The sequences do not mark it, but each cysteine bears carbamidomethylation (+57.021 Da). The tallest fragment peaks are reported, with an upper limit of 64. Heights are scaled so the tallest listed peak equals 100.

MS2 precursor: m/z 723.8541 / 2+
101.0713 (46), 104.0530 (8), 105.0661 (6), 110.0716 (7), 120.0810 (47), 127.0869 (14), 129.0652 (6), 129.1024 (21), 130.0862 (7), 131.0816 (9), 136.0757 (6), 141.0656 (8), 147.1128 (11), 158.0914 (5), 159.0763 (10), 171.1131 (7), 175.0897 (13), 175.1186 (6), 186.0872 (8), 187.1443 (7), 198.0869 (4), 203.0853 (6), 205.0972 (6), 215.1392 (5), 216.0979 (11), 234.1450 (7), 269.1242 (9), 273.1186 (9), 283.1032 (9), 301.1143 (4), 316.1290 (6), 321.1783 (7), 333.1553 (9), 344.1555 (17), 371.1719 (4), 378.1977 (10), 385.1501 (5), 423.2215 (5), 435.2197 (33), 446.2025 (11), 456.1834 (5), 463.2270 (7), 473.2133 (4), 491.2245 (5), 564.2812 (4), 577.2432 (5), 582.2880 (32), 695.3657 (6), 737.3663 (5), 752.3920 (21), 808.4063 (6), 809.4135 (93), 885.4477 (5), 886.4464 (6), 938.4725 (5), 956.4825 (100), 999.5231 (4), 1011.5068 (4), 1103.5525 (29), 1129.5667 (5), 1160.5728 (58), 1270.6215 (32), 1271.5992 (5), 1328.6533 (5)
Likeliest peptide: ASQGFFGGLFGGSSK (prob. 0.99)
Modifications: none
Precursor mass error: -0.2 ppm
Bond coverage: 13 of 14
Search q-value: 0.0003
Protein: Alpha-soluble NSF attachment protein (NEMVEDRAFT_v1g174745, A7SV93)
Observed mass: 1445.694 Da
Peak identities: y1 = 147.1128, y2 = 234.1450, y3 = 321.1783, y4 = 378.1977, y5 = 435.2197, y6 = 582.2880, y7 = 695.3657, y8 = 752.3920, y9 = 809.4135, y10 = 956.4825, y11 = 1103.5525, y12 = 1160.5728, b2 = 159.0763, b4 = 344.1555, b5 = 491.2245, y1-H2O = 129.1024, y1-NH3 = 130.0862, y6-H2O = 564.2812, y10-H2O = 938.4725, y13-H2O = 1270.6215, y13-NH3 = 1271.5992, b2-H2O = 141.0656, b3-H2O = 269.1242, b5-H2O = 473.2133, a2 = 131.0816, a5 = 463.2270, int. QG-CO = 158.0914, int. GL = 171.1131, int. QG = 186.0872, int. SQ-H2O = 198.0869, int. GF = 205.0972, int. SQ = 216.0979, int. SQG = 273.1186, int. QGF = 333.1553, imm. Q = 101.0713, imm. F = 120.0810

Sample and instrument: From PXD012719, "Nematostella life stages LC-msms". Sampled organism(s): Nematostella vectensis. Digestion: trypsin. The peptides were measured on Q Exactive. Multiply charged fragments may be listed at their singly charged m/z, since the data were charge-deconvoluted.